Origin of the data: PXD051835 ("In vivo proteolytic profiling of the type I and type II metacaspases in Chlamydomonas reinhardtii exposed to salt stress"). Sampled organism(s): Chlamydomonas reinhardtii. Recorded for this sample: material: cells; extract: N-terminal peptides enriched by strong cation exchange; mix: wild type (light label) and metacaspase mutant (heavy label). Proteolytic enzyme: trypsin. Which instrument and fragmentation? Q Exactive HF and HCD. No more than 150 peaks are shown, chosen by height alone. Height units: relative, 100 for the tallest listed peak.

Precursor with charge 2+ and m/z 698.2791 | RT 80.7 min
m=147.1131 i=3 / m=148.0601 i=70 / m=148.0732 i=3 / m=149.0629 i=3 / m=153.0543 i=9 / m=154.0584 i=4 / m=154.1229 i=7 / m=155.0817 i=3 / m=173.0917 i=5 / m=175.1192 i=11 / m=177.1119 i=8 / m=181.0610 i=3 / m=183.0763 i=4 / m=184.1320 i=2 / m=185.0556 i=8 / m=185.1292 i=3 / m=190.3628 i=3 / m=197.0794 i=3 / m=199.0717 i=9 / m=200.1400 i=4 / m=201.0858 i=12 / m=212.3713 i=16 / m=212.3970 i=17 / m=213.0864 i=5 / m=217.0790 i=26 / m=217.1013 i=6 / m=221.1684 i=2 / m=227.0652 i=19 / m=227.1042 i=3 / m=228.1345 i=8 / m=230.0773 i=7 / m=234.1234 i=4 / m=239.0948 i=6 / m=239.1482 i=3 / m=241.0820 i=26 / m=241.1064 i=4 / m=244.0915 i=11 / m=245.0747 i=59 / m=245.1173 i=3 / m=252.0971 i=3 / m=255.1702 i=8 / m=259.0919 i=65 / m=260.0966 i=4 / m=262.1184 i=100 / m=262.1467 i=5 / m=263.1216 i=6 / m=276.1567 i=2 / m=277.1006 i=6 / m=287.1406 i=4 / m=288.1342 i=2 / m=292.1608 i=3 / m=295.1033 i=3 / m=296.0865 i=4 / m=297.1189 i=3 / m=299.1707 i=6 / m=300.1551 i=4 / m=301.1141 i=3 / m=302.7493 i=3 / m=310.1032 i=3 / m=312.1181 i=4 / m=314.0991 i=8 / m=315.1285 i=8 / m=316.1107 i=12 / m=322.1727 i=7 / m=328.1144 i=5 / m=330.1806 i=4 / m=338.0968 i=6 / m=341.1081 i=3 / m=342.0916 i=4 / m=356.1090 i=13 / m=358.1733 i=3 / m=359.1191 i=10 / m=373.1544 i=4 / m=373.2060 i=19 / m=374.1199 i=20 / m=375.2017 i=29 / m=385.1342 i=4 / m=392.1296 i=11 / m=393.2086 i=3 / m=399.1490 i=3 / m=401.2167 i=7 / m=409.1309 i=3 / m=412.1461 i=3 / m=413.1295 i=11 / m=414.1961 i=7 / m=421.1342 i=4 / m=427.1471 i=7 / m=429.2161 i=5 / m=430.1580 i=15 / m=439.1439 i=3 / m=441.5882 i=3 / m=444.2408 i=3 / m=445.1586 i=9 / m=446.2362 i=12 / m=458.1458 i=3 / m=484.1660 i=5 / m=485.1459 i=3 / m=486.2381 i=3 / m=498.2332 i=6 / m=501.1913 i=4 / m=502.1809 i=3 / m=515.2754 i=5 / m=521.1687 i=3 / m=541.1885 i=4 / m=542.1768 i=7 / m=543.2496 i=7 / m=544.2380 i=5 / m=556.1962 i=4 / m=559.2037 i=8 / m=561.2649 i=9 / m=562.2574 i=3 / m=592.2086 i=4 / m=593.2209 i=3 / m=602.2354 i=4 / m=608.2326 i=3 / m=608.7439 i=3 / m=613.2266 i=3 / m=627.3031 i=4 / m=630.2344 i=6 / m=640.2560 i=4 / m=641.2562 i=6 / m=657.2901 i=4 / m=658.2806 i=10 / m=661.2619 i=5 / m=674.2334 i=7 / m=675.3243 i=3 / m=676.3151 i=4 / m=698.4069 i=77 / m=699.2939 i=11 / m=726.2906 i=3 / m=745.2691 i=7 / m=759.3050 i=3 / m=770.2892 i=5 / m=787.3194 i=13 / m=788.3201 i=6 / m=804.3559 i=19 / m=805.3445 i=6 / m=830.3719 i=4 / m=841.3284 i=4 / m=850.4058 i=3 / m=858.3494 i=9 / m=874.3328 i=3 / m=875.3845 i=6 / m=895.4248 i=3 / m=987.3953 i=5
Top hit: FNIADNEAEDEE, very high
Mods: none; Calculated mass: 1394.5474 Da; Mass error: -2.7 ppm; Explained intensity: 51%; Backbone bonds with an ion: 9 of 11; Protein match: Large ribosomal subunit protein eL22 (CHLRE_07g357850v5, A8JI94); Peptide ends: one end was not made by the enzyme; Order not shown by the fragments: F1-N2, N6-E7
Fragment ions: 148.06 = y1, 149.06 = y1 M+1, 173.09 = int. EA-28, 183.08 = int. EA-18, 185.13 = int. IA, 200.14 = int. NI-28, 201.09 = int. EA, 227.07 = int. ED-18, 228.13 = int. NI, 230.08 = int. DN, 234.12 = a2, 244.09 = int. NE, 245.07 = int. ED, 259.09 = y2-18, 260.10 = y2-18 M+1, 262.12 = b2, 263.12 = b2 M+1, 277.10 = y2, 297.12 = int. NEA-18, 299.17 = int. NIA, 300.16 = int. IAD, 301.11 = int. ADN, 315.13 = int. NEA, 316.11 = int. AED, 341.11 = int. DNE-18, 358.17 = b3-17, 359.12 = int. DNE, 374.12 = y3-18, 375.20 = b3, 392.13 = y3, 414.20 = int. NIAD, 429.22 = b4-17, 430.16 = int. ADNE, 445.16 = int. EAED, 446.24 = b4, 521.17 = y4, 543.25 = b5-18, 544.24 = b5-17, 561.26 = b5, 592.21 = y5, 657.29 = b6-18, 658.28 = b6-17, 787.32 = b7-17, 788.32 = b7-17 M+1, 804.36 = b7, 875.38 = b8, 987.40 = b9-17